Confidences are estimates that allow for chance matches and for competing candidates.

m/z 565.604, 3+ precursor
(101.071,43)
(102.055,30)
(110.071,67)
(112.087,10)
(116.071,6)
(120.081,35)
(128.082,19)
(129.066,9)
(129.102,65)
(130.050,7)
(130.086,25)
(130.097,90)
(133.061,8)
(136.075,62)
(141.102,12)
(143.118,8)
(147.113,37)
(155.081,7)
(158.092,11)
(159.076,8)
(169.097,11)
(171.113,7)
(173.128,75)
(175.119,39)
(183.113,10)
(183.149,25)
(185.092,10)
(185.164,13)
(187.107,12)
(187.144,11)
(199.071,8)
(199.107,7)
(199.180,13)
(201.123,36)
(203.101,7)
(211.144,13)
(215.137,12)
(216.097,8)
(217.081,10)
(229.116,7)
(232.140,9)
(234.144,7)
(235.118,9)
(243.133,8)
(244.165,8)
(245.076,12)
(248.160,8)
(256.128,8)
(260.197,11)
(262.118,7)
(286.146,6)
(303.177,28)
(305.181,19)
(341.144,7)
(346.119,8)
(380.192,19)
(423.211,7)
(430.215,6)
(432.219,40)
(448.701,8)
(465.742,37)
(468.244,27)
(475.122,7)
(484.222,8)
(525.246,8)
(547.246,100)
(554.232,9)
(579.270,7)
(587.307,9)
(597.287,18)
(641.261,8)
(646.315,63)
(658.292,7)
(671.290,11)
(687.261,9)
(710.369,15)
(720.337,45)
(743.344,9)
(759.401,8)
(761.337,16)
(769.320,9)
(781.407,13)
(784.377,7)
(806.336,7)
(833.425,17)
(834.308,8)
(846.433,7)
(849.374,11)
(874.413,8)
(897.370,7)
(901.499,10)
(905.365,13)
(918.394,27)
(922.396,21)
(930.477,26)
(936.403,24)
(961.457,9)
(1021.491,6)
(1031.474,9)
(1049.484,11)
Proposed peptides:
- LEHPGGEESLVDEAGR, 0.99
Backbone bonds with an ion: 10 of 15
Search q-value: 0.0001
Precursor neutral mass: 1693.790 Da
Fragment ions:
y5 547.246
Imm-H 110.071
y6 646.315
y4 432.219
y1 175.119
Imm-E 102.055
y3 303.177
b9-H2O 918.394
b9 936.403
b3 380.192
a2 215.137
y1-NH3 158.092
b10 1049.484
b8 849.374
Imm-R-NH3 112.087
b10-H2O 1031.474
y2 232.140
y7 759.401
b2 243.133
b10++ 525.246
PGGE internal 341.144
y8 846.433
a10 1021.491

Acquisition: The sample was obtained from Drosophila melanogaster. The protease used was trypsin. Spectra were acquired by HCD fragmentation; the instrument was Q Exactive.